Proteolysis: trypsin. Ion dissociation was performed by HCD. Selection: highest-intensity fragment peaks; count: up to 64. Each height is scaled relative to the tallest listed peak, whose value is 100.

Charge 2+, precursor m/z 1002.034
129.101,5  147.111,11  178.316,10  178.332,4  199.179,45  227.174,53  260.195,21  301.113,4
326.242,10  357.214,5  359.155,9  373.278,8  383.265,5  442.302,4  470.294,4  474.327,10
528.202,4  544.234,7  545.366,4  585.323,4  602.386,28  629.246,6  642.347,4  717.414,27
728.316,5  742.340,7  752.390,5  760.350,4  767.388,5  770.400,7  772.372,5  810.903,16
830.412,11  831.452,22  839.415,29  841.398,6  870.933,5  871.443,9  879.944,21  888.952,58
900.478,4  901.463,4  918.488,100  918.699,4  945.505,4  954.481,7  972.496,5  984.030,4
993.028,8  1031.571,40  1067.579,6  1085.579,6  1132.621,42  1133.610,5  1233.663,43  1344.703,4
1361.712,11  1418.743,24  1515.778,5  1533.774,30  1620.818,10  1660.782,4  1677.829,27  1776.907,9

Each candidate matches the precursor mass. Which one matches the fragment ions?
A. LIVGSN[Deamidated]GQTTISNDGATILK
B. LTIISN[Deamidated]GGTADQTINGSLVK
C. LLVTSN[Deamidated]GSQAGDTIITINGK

A, namely LIVGSN[Deamidated]GQTTISNDGATILK.

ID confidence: 0.99
Ions assigned: y1-H2O = 129.101, y1 = 147.111, a2 = 199.179, b2 = 227.174, y2 = 260.195, internal N[Deamidated]GQ = 301.113, b3 = 326.242, internal IVGS = 357.214, internal VGSN[Deamidated] = 359.155, y3 = 373.278, b4 = 383.265, a5 = 442.302, b5 = 470.294, y4 = 474.327, y5 = 545.366, b6 = 585.323, y6 = 602.386, b7 = 642.347, y7 = 717.414, b8-H2O = 752.390, y15++ = 767.388, b8 = 770.400, y16++ = 810.903, y17-H2O++ = 830.412, y8 = 831.452, y17++ = 839.415, b9 = 871.443, y18-H2O++ = 879.944, y18++ = 888.952, y9-H2O = 900.478, y9-NH3 = 901.463, y9 = 918.488, y19++ = 945.505, b10-H2O = 954.481, b10 = 972.496, precursor-H2O++ = 993.028, y10 = 1031.571, b11-H2O = 1067.579, b11 = 1085.579, y11 = 1132.621, y12 = 1233.663, y13-NH3 = 1344.703, y13 = 1361.712, y14 = 1418.743, y15-H2O = 1515.778, y15 = 1533.774, y16 = 1620.818, y17-NH3 = 1660.782, y17 = 1677.829, y18 = 1776.907